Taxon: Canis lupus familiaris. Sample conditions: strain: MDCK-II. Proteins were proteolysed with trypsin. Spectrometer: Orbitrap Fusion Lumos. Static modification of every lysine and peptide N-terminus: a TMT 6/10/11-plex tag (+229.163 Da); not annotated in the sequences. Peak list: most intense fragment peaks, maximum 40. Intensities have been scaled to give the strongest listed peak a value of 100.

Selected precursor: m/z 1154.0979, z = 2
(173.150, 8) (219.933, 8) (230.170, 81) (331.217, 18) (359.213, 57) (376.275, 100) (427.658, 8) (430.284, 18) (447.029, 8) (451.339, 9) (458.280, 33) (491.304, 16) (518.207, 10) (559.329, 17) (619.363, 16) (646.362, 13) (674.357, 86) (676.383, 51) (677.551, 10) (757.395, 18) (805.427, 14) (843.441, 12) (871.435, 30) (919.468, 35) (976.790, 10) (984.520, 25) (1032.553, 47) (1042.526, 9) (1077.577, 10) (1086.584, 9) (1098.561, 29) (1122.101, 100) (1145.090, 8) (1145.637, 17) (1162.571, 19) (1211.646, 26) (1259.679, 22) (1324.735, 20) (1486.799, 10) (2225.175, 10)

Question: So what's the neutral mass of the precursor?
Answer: Neutral mass = 2 × (m/z − 1.00728) = 2306.181 Da.

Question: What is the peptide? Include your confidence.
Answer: EVTDM[Oxidation]NLNIINEGGADK
Assignment confidence: 0.99
Not ruled out: none close

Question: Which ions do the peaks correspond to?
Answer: 376.28: y1, 491.30: y2, 619.36: y4, 676.38: y5, 805.43: y6, 919.47: y7, 1032.55: y8, 1145.64: y9, 1259.68: y10, 1486.80: y12, 359.21: b1, 458.28: b2, 559.33: b3, 674.36: b4, 1162.57: b8, 757.40: b5-CH4SO, 871.44: b6-CH4SO, 984.52: b7-CH4SO, 1098.56: b8-CH4SO, 1211.65: b9-CH4SO, 1324.74: b10-CH4SO, 331.22: a1, 430.28: a2, 646.36: a4, 1122.10: p-CH4SO(2+), 1145.09: p-H2O(2+), 230.17: cleaved tag